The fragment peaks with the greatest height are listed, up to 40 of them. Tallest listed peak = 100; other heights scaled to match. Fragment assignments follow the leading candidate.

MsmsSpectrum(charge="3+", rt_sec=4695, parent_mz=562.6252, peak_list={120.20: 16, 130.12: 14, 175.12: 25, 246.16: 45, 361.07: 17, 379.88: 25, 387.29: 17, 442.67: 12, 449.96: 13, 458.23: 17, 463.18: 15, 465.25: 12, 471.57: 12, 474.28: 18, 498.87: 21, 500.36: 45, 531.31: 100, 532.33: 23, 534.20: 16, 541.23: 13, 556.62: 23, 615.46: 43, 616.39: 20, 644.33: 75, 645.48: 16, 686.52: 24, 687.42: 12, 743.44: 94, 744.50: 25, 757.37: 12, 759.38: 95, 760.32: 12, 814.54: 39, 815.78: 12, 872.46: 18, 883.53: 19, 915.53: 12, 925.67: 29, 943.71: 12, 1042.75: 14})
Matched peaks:
175.12 → y1
387.29 → y3
500.36 → y4
615.46 → y5
686.52 → y6
743.44 → y7
814.54 → y8
1042.75 → y10
458.23 → b4
644.33 → b5
759.38 → b6
872.46 → b7
616.39 → y5 13C
645.48 → b5 13C
687.42 → y6 13C
744.50 → y7 13C
760.32 → b6 13C
Peptide: DARDWDLAGADLIVR [99%]
Formula: C73H116N22O24
Monoisotopic mass: 1684.8533 Da
Backbone bonds with an ion: 10 of 14
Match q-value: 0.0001

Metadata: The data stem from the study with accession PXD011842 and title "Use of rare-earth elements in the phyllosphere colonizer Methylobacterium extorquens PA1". Sample: Methylorubrum extorquens PA1. The sample: strain: PA1; material: bacterial cells; setting: in planta (Arabidopsis thaliana phyllosphere). Digested with trypsin. The instrument in this experiment was Orbitrap Fusion; ions were fragmented by HCD. Fragment masses are of low resolution, good to about 0.5 m/z.